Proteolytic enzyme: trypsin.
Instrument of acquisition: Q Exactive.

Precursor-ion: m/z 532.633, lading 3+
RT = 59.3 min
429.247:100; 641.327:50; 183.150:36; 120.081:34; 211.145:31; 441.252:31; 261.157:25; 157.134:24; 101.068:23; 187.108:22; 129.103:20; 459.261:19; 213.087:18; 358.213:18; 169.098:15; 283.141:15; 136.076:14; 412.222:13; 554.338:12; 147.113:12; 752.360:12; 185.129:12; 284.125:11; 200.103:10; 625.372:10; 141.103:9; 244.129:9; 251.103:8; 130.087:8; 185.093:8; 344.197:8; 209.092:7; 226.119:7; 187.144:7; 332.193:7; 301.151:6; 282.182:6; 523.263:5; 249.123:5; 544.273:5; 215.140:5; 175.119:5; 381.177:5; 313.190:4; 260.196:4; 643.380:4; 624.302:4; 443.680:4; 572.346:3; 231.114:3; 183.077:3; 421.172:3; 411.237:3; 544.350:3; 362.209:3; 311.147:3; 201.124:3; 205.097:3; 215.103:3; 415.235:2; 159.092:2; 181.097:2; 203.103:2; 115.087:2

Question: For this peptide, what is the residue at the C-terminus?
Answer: K = lysine.

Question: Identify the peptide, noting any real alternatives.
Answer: LAPLFTIAQPDPANK [secure, 99%]

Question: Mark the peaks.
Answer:
147.11	y1
261.16	y2
332.19	y3
429.25	y4
544.27	y5
641.33	y6
185.13	b2
282.18	b3
643.38	b6
129.10	y1-H2O
130.09	y1-NH3
244.13	y2-NH3
411.24	y4-H2O
412.22	y4-NH3
624.30	y6-NH3
752.36	y7-NH3
625.37	b6-H2O
157.13	a2
141.10	internal AP-CO
169.10	internal AP
183.15	internal PL-CO
185.09	internal PD-CO
187.14	internal TI-CO
200.10	internal AQ
211.15	internal PL
213.09	internal PD
215.14	internal TI
226.12	internal QP
231.11	internal FT-H2O
249.12	internal FT
283.14	internal PAN
284.13	internal DPA
313.19	internal IAQ
344.20	internal LFT-H2O
358.21	internal PLF
362.21	internal LFT
381.18	internal PDPA
459.26	internal PLFT
572.35	internal PLFTI
120.08	F immonium

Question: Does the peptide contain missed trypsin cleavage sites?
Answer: Count: 0.

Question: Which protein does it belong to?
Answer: Lipoprotein (HMPREF9195_01444, A0AA87NQL0, Treponema medium), residues 374 to 388.

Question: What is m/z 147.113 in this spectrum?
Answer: Assignment for m/z 147.113: y1, i.e. the last residue (K), charge 1+.